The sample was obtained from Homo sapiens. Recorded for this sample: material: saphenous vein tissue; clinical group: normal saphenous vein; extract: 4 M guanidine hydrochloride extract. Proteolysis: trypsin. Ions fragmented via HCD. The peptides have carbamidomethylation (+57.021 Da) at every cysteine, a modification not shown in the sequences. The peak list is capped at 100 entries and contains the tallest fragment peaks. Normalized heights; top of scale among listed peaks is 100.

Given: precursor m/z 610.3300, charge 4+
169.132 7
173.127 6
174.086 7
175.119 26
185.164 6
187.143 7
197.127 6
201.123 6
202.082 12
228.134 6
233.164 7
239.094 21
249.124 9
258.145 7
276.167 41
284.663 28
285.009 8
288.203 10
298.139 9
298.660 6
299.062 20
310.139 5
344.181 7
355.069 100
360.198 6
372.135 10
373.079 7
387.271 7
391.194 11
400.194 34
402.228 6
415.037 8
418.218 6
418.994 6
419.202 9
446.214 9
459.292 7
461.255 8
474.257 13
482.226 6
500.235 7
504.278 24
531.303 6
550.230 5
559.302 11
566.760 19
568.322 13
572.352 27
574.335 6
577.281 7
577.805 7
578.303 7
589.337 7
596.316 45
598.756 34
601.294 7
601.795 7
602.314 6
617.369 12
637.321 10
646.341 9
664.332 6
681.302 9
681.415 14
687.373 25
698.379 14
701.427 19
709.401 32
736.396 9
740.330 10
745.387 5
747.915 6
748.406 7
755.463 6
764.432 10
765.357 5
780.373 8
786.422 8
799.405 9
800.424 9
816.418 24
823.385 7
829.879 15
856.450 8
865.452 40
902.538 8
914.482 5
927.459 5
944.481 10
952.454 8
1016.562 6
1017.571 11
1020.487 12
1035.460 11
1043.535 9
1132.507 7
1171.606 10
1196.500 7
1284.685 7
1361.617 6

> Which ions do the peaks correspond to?
| m/z | ion |
|---|---|
| 175.119 | y1 |
| 249.124 | b4++ |
| 288.203 | y2 |
| 298.660 | b5++ |
| 387.271 | y3 |
| 400.194 | b3 |
| 446.214 | internal-PGGPH |
| 559.302 | internal-PGGPHL |
| 568.322 | a5 |
| 572.352 | y5 |
| 577.805 | b11++ |
| 578.303 | b5-H2O |
| 596.316 | b5 |
| 687.373 | y6 |
| 698.379 | b13++ |
| 709.401 | b6 |
| 747.915 | b14++ |
| 799.405 | y7-NH3 |
| 816.418 | y7 |
| 856.450 | y16-H2O++ |
| 865.452 | y16++ |
| 927.459 | y8-NH3 |
| 944.481 | y8 |
| 1043.535 | y9 |
| 1171.606 | y10 |
| 1284.685 | y11 |

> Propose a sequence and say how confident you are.
DRQPVLPGGPHLQVQEDGQVLR (confidence 99%)